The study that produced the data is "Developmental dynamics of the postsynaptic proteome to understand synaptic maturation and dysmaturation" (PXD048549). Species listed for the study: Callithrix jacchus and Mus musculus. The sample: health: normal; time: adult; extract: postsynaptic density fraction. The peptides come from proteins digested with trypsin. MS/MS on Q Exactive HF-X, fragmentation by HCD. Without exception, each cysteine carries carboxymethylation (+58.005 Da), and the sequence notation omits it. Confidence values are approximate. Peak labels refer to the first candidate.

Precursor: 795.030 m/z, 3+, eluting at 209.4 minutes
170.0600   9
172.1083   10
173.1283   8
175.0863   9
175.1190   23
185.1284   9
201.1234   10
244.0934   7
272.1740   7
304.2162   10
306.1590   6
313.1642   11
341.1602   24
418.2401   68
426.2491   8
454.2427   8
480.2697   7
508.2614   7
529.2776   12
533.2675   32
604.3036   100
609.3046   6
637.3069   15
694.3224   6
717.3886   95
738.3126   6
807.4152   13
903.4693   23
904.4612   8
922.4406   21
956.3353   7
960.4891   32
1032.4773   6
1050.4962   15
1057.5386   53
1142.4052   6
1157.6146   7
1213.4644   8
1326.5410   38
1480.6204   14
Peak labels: y3-H2O^2 (172.1083), y1 (175.1190), b2 (185.1284), int. DQ (244.0934), int. PGW (341.1602), y4 (418.2401), int. PGWL (454.2427), a4 (480.2697), b4 (508.2614), y10^2 (529.2776), y5 (533.2675), y6 (604.3036), b5 (637.3069), y7 (717.3886), b7 (807.4152), y8 (903.4693), b8 (922.4406), y9 (960.4891), b9 (1050.4962), y10 (1057.5386), b11 (1326.5410), b13 (1480.6204)
Match: LAWHEGLDQCDPGWLADGSVR
ID confidence: 99%
Modifications: only the fixed ones
Share of listed intensity explained: 82%
Neutral mass: 2382.068 Da
Termini: one end was not made by the enzyme
Order not shown by the fragments: L1-A2, W3-H4, G6-L7, C10-D11, G18-V20